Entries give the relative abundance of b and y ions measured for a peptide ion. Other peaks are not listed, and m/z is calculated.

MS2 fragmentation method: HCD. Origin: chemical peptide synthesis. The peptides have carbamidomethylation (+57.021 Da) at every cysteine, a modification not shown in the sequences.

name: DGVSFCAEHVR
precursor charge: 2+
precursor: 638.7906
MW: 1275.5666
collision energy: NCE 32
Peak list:
173.056 : 0.13 (b2)
175.119 : 0.16 (y1)
272.124 : 0.27 (b3)
274.187 : 0.12 (y2)
359.156 : 0.14 (b4)
386.182 : 0.16 (y6(2+))
411.246 : 0.23 (y3)
459.716 : 0.18 (y7(2+))
503.232 : 0.47 (y8(2+))
506.225 : 0.02 (b5)
540.289 : 0.19 (y4)
552.766 : 0.09 (y9(2+))
581.277 : 0.08 (y10(2+))
611.326 : 0.41 (y5)
666.255 : 0.01 (b6)
737.292 : 0.01 (b7)
771.357 : 0.77 (y6)
866.335 : 0.01 (b8)
918.425 : 0.47 (y7)
1003.394 : 0.03 (b9)
1005.457 : 1.00 (y8)
1102.462 : 0.01 (b10)
1104.526 : 0.02 (y9)

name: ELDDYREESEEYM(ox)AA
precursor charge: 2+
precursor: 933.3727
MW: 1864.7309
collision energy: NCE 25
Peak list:
161.092 : 0.16 (y2)
243.134 : 0.11 (b2)
308.127 : 1.00 (y3)
358.161 : 0.04 (b3)
461.201 : 0.01 (b7(2+))
471.191 : 0.42 (y4)
473.188 : 0.06 (b4)
525.722 : 0.01 (b8(2+))
600.233 : 0.07 (y5)
615.751 : 0.04 (y10(2+))
633.760 : 0.09 (b10(2+))
636.251 : 0.03 (b5)
697.282 : 0.01 (y11(2+))
698.281 : 0.59 (b11(2+))
729.276 : 0.03 (y6)
779.813 : 0.45 (b12(2+))
792.352 : 0.09 (b6)
816.308 : 0.05 (y7)
853.330 : 0.55 (b13(2+))
888.849 : 0.20 (b14(2+))
921.395 : 0.07 (b7)
945.351 : 0.01 (y8)
1050.438 : 0.22 (b8)
1074.393 : 0.01 (y9)
1137.469 : 0.12 (b9)
1230.494 : 0.05 (y10)
1266.512 : 0.27 (b10)
1393.558 : 0.03 (y11)
1395.555 : 0.48 (b11)
1508.585 : 0.01 (y12)
1558.618 : 0.22 (b12)
1623.612 : 0.02 (y13)
1705.653 : 0.01 (b13)

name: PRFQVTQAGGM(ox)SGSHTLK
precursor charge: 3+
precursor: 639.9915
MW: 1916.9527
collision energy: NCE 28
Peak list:
147.113 : 0.18 (y1)
260.197 : 0.10 (y2)
314.682 : 0.07 (b5(2+))
361.245 : 0.08 (y3)
365.198 : 0.29 (y7(2+))
365.206 : 0.29 (b6(2+))
429.235 : 0.33 (b7(2+))
438.716 : 0.08 (y8(2+))
464.754 : 0.36 (b8(2+))
467.227 : 0.23 (y9(2+))
493.264 : 0.17 (b9(2+))
495.737 : 0.52 (y10(2+))
521.775 : 0.10 (b10(2+))
529.288 : 0.23 (b4)
531.256 : 0.26 (y11(2+))
595.285 : 0.34 (y12(2+))
595.293 : 0.34 (b11(2+))
628.357 : 0.53 (b5)
642.357 : 0.23 (y6)
645.809 : 0.17 (y13(2+))
729.389 : 1.00 (y7)
729.404 : 1.00 (b6)
829.889 : 0.17 (b16(2+))
857.463 : 0.44 (b7)
876.424 : 0.19 (y8)
886.431 : 0.20 (b17(2+))
928.500 : 0.38 (b8)
933.446 : 0.39 (y9)
985.521 : 0.10 (b9)
990.467 : 0.79 (y10)
1042.543 : 0.17 (b10)
1061.504 : 0.59 (y11)

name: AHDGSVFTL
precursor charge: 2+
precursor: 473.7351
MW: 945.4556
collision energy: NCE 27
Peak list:
132.102 : 0.56 (y1)
209.103 : 0.28 (b2)
233.150 : 0.97 (y2)
284.130 : 0.01 (b6(2+))
324.130 : 0.09 (b3)
357.664 : 0.02 (b7(2+))
380.218 : 0.04 (y3)
381.152 : 0.05 (b4)
408.188 : 0.15 (b8(2+))
468.184 : 0.17 (b5)
567.252 : 0.82 (b6)
714.321 : 1.00 (b7)
815.368 : 0.27 (b8)

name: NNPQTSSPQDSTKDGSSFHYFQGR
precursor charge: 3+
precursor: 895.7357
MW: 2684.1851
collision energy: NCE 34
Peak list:
175.119 : 0.18 (y1)
229.093 : 0.29 (b2)
232.140 : 0.19 (y2)
360.199 : 0.15 (y3)
507.267 : 0.34 (y4)
670.331 : 0.43 (y5)
807.390 : 0.30 (y6)
808.876 : 0.20 (y14(2+))
954.458 : 0.16 (y7)
978.945 : 1.00 (y17(2+))
1022.461 : 0.25 (y18(2+))
1041.490 : 0.17 (y8)
1116.501 : 0.41 (y20(2+))
1180.531 : 0.16 (y21(2+))
1185.544 : 0.48 (y10)
1229.057 : 0.12 (y22(2+))
1300.571 : 0.41 (y11)
1616.745 : 0.14 (y14)

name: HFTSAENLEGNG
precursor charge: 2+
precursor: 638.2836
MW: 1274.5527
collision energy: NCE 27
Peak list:
190.082 : 0.14 (y2)
247.104 : 0.18 (y3)
285.135 : 0.18 (b2)
337.151 : 0.11 (b6(2+))
376.146 : 0.16 (y4)
394.172 : 0.18 (b7(2+))
450.714 : 0.23 (b8(2+))
544.251 : 0.12 (b5)
673.294 : 0.42 (b6)
787.337 : 1.00 (b7)
900.421 : 0.86 (b8)
1029.464 : 0.84 (b9)
1086.485 : 0.36 (b10)

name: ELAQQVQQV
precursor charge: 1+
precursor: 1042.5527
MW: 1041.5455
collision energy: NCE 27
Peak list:
246.145 : 0.14 (y2)
374.203 : 0.22 (y3)
442.230 : 0.17 (b4)
473.272 : 0.13 (y4)
570.288 : 0.61 (b5)
601.330 : 0.20 (y5)
669.357 : 1.00 (b6)
729.389 : 0.20 (y6)
797.415 : 0.52 (b7)
925.474 : 0.32 (b8)